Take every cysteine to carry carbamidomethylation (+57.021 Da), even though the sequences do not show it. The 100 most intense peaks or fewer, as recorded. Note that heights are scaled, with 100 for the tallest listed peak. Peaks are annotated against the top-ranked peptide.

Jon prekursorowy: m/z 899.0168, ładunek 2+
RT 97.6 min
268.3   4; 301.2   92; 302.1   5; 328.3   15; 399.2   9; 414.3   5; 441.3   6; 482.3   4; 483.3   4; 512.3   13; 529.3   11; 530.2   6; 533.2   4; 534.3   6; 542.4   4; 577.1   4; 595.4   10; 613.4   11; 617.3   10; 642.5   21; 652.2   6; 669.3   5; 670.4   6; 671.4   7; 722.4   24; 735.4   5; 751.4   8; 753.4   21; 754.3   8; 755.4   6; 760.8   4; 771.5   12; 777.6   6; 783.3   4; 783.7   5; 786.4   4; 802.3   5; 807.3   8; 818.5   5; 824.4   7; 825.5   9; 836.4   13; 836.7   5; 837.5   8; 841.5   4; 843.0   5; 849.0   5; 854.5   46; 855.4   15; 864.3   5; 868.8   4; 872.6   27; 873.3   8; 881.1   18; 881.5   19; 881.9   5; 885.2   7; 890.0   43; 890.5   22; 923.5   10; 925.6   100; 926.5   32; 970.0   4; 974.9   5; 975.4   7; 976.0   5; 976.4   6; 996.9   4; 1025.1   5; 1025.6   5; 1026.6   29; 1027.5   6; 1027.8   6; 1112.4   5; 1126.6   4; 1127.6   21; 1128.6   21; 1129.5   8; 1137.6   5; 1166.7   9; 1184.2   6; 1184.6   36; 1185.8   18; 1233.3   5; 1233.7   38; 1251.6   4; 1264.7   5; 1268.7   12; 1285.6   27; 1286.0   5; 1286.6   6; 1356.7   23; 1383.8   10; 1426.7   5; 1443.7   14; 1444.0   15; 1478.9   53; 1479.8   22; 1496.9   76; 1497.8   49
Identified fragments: 301.2 -> y3+, 414.3 -> y4+, 529.3 -> y5+, 642.5 -> y6+, 925.6 -> y9+, 1026.6 -> y10+, 1127.6 -> y11+, 1184.6 -> y12+, 1285.6 -> y13+, 1356.7 -> y14+, 735.4 -> y15++, 328.3 -> b3+, 441.3 -> b4+, 512.3 -> b5+, 613.4 -> b6+, 670.4 -> b7+, 771.5 -> b8+, 872.6 -> b9+, 1268.7 -> b13+, 1383.8 -> b14+, 1496.9 -> b15+, 1166.7 -> y12-H2O+, 595.4 -> b6-H2O+, 753.4 -> b8-H2O+, 854.5 -> b9-H2O+, 1137.6 -> b12-H2O+, 1478.9 -> b15-H2O+, 890.0 -> parent-H2O++, 754.3 -> b8-H2O+ isotope, 855.4 -> b9-H2O+ isotope, 926.5 -> y9+ isotope, 1027.5 -> y10+ isotope, 1185.8 -> y12+ isotope, 1479.8 -> b15-H2O+ isotope, 1497.8 -> b15+ isotope
ID: TILIATGTTPSVIDIPGK, probability 99%
Mods: none
Molecular formula: C81H141N19O26
Mass error: -5.8 ppm
Cleavages seen: 11 of 17

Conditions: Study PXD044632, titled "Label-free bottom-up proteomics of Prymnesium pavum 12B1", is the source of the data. The sample is from Prymnesium parvum. Sample details: strain: 12B1; material: lyophilized cell pellet; extract: tryptic peptides (urea/SDS lysate). enzyme=trypsin. The mass spectrometer used was Orbitrap Fusion, with CID as the fragmentation method. Fragment masses are of low resolution, good to about 0.5 m/z.